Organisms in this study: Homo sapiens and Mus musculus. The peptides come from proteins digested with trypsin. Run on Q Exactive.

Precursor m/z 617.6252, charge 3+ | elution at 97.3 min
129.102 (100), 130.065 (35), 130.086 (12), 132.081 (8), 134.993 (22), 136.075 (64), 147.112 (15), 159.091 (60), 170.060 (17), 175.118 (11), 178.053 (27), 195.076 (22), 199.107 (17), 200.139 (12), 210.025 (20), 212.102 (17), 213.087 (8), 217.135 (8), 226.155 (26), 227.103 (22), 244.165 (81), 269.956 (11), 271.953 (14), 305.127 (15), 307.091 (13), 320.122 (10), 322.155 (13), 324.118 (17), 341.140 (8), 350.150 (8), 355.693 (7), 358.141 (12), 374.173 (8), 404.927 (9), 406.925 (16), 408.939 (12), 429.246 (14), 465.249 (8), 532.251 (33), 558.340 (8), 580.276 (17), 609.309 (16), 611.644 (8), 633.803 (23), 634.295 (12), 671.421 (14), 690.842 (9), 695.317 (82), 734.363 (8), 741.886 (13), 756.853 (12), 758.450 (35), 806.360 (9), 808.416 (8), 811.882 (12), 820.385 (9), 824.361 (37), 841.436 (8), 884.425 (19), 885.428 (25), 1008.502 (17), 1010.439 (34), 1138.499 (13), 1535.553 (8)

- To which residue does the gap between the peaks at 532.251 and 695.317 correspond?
  Measured gap 163.066 versus residue mass 163.063: a match to tyrosine (Y).

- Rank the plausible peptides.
  NPEMLKQWEYCGQPK (prob. 99%)

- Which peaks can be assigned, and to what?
  129.102 is y1-H2O | 695.317 is y6 | 244.165 is y2 | 136.075 is imm. Y | 159.091 is imm. W | 824.361 is y7 | 1010.439 is y8 | 532.251 is y5 | 226.155 is y2-H2O | 633.803 is y10^2 | 227.103 is internal-PE | 195.076 is b2-NH3 | 324.118 is b3-NH3 | 199.107 is internal-PE-CO | 212.102 is b2 | 147.112 is y1 | 429.246 is y4 | 1138.499 is y9 | 130.086 is y1-NH3 | 358.141 is internal-PEM | 811.882 is y13-NH3^2 | 820.385 is y13^2 | 806.360 is y7-H2O | 341.140 is b3 | 374.173 is internal-EML

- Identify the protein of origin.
  Peptidyl-tRNA hydrolase 2, mitochondrial (PTRH2, Q9Y3E5, Homo sapiens), residues 101 to 115.

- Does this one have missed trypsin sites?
  1 (after K6).

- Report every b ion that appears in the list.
  b2 and b3.